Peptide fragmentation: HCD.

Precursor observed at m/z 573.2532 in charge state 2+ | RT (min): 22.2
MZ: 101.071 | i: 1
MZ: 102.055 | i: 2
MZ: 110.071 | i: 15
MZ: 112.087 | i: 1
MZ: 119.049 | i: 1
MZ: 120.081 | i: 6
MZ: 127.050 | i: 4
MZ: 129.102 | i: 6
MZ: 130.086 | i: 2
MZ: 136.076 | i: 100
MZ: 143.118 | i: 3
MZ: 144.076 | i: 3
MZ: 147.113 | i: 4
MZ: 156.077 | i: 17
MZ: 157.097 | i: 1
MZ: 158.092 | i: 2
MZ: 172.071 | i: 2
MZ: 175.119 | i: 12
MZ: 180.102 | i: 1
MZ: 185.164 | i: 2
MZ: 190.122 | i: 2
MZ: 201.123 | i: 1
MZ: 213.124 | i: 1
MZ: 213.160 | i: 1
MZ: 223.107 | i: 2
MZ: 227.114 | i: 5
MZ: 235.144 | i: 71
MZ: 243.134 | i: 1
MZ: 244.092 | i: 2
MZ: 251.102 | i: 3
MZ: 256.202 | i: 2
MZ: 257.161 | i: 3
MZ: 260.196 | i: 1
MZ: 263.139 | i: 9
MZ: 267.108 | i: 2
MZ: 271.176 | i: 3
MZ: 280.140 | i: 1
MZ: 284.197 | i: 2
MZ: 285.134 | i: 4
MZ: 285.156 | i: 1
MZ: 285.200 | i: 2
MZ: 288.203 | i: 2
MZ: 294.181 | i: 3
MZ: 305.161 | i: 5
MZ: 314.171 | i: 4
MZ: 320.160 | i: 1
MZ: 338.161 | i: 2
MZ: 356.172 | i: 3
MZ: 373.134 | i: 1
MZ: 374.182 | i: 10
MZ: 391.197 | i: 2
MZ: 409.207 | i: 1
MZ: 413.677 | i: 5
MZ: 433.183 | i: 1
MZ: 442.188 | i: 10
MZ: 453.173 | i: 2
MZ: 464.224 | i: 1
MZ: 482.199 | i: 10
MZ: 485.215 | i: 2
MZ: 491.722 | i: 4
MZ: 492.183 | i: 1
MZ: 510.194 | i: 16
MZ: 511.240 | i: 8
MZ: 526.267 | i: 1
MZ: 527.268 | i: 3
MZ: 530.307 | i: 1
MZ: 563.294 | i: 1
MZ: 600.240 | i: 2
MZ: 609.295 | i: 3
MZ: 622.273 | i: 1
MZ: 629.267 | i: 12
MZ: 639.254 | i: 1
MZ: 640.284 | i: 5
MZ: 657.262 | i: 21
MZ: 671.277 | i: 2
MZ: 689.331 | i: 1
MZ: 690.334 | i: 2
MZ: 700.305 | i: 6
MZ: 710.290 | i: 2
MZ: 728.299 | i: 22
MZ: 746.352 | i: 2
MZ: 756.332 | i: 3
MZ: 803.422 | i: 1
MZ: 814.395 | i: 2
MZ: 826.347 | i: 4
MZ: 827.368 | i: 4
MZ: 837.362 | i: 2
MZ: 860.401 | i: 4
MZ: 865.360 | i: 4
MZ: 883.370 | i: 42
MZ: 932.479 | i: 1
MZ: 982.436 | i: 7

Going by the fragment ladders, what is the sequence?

Precursor (2+) at m/z 573.2532: neutral mass 1144.492 Da.

Beginning at water plus a proton (19.018), read the y ions from the C-terminus:
y1 156.077: +137.059 = H
y2 227.114: +71.037 = A
y3 374.182: +147.068 = F
y4 511.240: +137.058 = H
y5 640.284: +129.044 = E
y 826.347: +186.063 = a gap, perhaps W, or A + D, or E + G
y 883.370: +57.023 = G
y 982.436: +99.066 = V
From the final y ion to the full peptide (MH+): 163.06 = Y

b ions in order from the N-terminus, measured from a proton (1.007):
b2 263.139: +262.132 = a gap, perhaps V + Y
b3 320.160: +57.021 = G

These singly charged ions give only part of the sequence: YVG[186.063 Da]EHFAH.

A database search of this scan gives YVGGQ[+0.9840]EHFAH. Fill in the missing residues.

186.063: GQ[+0.9840], 186.064 by calculation
Whole peptide: calculated 1144.494 Da, measured 1144.492.

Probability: 0.99
Peak labels: {"102.06": "imm. E", "110.07": "imm. H", "120.08": "imm. F", "129.10": "internal-VG-CO", "136.08": "imm. Y", "156.08": "y1", "157.10": "internal-VG", "227.11": "y2", "235.14": "a2", "244.09": "internal-GGQ[+0.9840]", "263.14": "b2", "267.11": "internal-EH", "285.13": "internal-HF", "320.16": "b3", "356.17": "y3-H2O", "373.13": "internal-GGQ[+0.9840]E", "374.18": "y3", "413.68": "y7++", "433.18": "y8-H2O++", "442.19": "y8++", "453.17": "internal-GQ[+0.9840]EH", "485.22": "internal-EHFA", "491.72": "y9++", "511.24": "y4", "622.27": "y5-H2O", "640.28": "y5", "826.35": "y7", "865.36": "y8-H2O", "883.37": "y8", "982.44": "y9"}